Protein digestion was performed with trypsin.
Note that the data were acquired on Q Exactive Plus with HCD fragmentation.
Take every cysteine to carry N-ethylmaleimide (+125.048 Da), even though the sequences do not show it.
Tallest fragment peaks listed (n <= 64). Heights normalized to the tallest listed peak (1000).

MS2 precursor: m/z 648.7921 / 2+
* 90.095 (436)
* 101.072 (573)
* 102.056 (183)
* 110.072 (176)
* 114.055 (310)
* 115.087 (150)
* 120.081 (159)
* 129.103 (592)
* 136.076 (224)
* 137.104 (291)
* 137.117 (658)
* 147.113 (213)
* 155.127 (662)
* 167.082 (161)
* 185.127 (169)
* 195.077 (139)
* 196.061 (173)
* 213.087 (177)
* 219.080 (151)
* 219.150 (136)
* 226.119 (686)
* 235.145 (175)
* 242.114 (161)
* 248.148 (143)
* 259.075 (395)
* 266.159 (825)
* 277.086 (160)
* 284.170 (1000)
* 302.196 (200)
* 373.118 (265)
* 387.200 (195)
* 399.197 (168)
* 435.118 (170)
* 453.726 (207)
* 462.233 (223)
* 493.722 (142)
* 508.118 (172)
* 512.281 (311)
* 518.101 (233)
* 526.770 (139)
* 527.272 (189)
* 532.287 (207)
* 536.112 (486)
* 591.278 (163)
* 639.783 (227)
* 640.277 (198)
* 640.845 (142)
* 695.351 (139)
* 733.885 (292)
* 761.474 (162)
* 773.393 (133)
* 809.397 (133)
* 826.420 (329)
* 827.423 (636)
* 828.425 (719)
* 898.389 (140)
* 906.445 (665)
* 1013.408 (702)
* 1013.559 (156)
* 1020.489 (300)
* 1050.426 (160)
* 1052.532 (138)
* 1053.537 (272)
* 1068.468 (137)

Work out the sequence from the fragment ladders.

At charge 2+, a precursor m/z of 648.7921 gives a neutral mass of 1295.570 Da.

y ladder, starting at 19.018 for water plus a proton, read from the C-terminus:
y1 155.127: +136.109 = K(+8.01)
y2 302.196: +147.069 = F
y4 532.287: +230.091 = a gap that may be E + T, or M + V (this step gives no order)
y5 695.351: +163.064 = Y
y6 809.397: +114.046 = N
y7 906.445: +97.048 = P
y8 1020.489: +114.044 = N
From the final y ion to the whole peptide (MH+): 276.09 = a gap that may be E + M(+15.99) (this step gives no order)

Together the steps give [276.09]NPNY[230.091]FK(+8), with each open stretch written as its mass.

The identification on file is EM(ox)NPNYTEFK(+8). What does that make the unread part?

EM(ox) weighs 276.078, for the gap of 276.09.
TE weighs 230.090, for the gap of 230.091.
Total: 1295.558 Da calculated, 1295.570 Da from the precursor.

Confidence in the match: 90%
What each peak is: a_1+ at 102.056, F immonium at 120.081, Y immonium at 136.076, y_1-H2O+ at 137.117, y_1+ at 155.127, b_2-CH4SO+ at 213.087, b_2-H2O+ at 259.075, b_2+ at 277.086, y_2+ at 302.196, b_3-H2O+ at 373.118, y_7++ at 453.726, y_4+ at 532.287, precursor-H2O++ at 639.783, precursor-NH3++ at 640.277, y_5+ at 695.351, y_6+ at 809.397, y_7+ at 906.445, y_8+ at 1020.489